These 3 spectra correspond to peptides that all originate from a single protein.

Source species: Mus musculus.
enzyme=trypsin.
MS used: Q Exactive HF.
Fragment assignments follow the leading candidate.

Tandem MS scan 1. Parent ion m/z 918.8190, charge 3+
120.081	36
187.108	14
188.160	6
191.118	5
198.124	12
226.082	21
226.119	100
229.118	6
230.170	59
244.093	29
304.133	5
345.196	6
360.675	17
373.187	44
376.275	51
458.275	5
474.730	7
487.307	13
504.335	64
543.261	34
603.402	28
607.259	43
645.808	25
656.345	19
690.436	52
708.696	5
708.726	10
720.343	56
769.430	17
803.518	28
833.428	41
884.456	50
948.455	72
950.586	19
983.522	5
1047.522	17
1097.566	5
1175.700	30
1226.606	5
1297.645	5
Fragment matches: 120.081 is imm(F); 187.108 is internal SV; 198.124 is internal PQ-CO; 226.082 is internal NE-H2O; 226.119 is internal PQ; 229.118 is internal DL; 230.170 is tag ion; 244.093 is internal NE; 345.196 is b1; 373.187 is internal PQF; 376.275 is y1; 487.307 is y2-NH3; 504.335 is y2; 543.261 is b3-CH4SO; 603.402 is y3; 607.259 is b3; 656.345 is b4-CH4SO; 690.436 is y4; 720.343 is b4; 769.430 is b5-CH4SO; 803.518 is y5; 833.428 is b5; 884.456 is b6-CH4SO; 948.455 is b6; 950.586 is y6; 983.522 is b7-CH4SO; 1047.522 is b7; 1097.566 is b8-CH4SO; 1175.700 is y8; 1226.606 is b9-CH4SO; 1297.645 is b10-CH4SO
Possible identities:
#1 (+229.16)-DM(+15.99)DLIDVNEAFAPQFLSVQK(+229.16) (0.99)

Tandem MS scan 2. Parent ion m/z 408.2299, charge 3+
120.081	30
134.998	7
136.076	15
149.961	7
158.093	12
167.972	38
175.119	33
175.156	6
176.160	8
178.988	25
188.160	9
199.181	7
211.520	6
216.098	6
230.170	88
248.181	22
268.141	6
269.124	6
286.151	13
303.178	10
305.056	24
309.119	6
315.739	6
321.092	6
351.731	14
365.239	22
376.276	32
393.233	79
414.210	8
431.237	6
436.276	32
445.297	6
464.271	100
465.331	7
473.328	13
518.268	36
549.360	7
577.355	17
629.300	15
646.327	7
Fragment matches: 136.076 is imm(Y); 158.093 is y1-NH3; 175.119 is y1; 216.098 is internal QS; 230.170 is tag ion; 286.151 is y2-NH3; 303.178 is y2; 365.239 is a1; 393.233 is b1; 414.210 is y3-NH3; 431.237 is y3; 436.276 is a2; 464.271 is b2; 518.268 is y4; 549.360 is a3; 577.355 is b3; 629.300 is y5-NH3; 646.327 is y5
Possible identities:
#1 (+229.16)-YALQSQQR (0.99)

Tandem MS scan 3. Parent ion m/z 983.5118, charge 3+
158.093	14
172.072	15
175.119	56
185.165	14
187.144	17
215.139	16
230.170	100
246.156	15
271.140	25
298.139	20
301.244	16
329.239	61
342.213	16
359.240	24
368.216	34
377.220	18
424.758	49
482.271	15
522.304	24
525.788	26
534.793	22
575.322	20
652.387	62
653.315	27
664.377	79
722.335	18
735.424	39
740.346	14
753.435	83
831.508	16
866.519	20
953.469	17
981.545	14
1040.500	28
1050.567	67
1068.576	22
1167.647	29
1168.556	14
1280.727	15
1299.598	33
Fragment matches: 158.093 is y1-NH3; 172.072 is internal GN; 175.119 is y1; 187.144 is internal TI-CO; 215.139 is internal TI; 230.170 is tag ion; 246.156 is y2; 271.140 is internal VGN; 301.244 is a1; 329.239 is b1; 342.213 is y3-NH3; 359.240 is y3; 522.304 is y4; 652.387 is b4; 653.315 is internal PPETID; 664.377 is y6; 735.424 is b5-H2O; 753.435 is b5; 866.519 is b6; 953.469 is y9; 981.545 is b7; 1040.500 is y10; 1050.567 is b8-H2O; 1068.576 is b8; 1167.647 is b9; 1168.556 is y11; 1280.727 is b10; 1299.598 is y12
Possible identities:
#1 (+229.16)-VPPETIDSVIVGNVMQSSSDAAYLAR (0.99)

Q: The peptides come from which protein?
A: 3-ketoacyl-CoA thiolase, mitochondrial (Acaa2, Q8BWT1).

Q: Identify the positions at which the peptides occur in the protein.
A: VPPETIDSVIVGNVMQSSSDAAYLAR (46-71), YALQSQQR (182-189), DMDLIDVNEAFAPQFLSVQK (313-332).

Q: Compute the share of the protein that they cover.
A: 54 of 397 residues; coverage 14%.